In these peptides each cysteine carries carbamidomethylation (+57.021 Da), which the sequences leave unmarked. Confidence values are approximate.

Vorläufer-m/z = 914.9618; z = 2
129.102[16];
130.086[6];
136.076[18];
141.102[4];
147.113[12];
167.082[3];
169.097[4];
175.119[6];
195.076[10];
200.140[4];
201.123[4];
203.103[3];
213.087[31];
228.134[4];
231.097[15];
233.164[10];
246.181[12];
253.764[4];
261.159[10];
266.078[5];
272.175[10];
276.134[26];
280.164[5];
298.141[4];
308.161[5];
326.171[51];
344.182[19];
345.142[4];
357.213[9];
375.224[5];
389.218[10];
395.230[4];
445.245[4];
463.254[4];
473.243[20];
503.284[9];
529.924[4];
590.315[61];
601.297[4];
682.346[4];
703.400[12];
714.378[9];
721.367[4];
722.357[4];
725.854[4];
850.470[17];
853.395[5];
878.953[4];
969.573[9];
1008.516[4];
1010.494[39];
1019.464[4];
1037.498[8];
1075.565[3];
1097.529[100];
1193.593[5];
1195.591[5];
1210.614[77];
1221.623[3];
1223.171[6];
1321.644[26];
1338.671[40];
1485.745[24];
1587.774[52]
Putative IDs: {"ETLFQLSCFISQEVK": "secure"}
Elemental formula: C82H129N19O26S
Share of listed intensity explained: 76%
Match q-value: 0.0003
Protein's organism: Nematostella vectensis
Neutral mass: 1827.909 Da
Peak annotations:
y1	147.11
y2	246.18
y3	375.22
y4	503.28
y5	590.32
y6	703.40
y7	850.47
y8	1010.49
y9	1097.53
y10	1210.61
y11	1338.67
y12	1485.75
b2	231.10
b3	344.18
y1-H2O	129.10
y1-NH3	130.09
y3-H2O	357.21
y10-NH3	1193.59
y11-NH3	1321.64
b2-H2O	213.09
b3-H2O	326.17
b4-H2O	473.24
b5-H2O	601.30
b6-H2O	714.38
a2	203.10
int LS	201.12
int LF-CO	233.16
int LF	261.16
int FQ	276.13
int SQE	345.14
int LFQ	389.22

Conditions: The sample comes from Nematostella vectensis. The digesting enzyme was trypsin. The spectra were recorded on Q Exactive. Where isotope peaks gave a fragment's charge, it was converted to its singly charged m/z.